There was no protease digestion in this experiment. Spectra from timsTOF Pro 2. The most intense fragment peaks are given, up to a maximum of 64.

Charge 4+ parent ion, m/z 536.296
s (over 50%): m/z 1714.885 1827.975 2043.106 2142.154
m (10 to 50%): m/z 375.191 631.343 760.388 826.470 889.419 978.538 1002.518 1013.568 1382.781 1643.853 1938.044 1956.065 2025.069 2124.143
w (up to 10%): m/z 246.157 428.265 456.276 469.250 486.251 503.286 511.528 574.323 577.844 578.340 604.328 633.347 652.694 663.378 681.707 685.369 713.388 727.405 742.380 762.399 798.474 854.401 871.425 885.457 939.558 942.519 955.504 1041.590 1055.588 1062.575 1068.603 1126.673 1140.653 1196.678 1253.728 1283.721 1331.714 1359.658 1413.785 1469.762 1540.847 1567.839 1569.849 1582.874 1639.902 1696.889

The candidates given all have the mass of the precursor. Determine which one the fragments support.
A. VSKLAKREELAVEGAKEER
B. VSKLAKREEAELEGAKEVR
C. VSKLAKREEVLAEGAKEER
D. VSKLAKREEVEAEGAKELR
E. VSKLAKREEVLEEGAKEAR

E fits best.

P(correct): 99%
Ion assignments: 246.157 is y2, 375.191 is y3, 503.286 is y4, 511.528 is y18^4+, 574.323 is y5, 631.343 is y6, 652.694 is y17^3+, 681.707 is y18^3+, 742.380 is y7-H2O, 760.388 is y7, 871.425 is y8-H2O, 889.419 is y8, 978.538 is y17^2+, 1002.518 is y9, 1041.590 is b9, 1140.653 is b10, 1253.728 is b11, 1359.658 is y12, 1382.781 is b12, 1639.902 is b15, 1643.853 is y14, 1696.889 is y15-H2O, 1714.885 is y15, 1827.975 is y16, 1938.044 is y17-H2O, 1956.065 is y17, 2025.069 is y18-H2O, 2043.106 is y18, 2142.154 is prec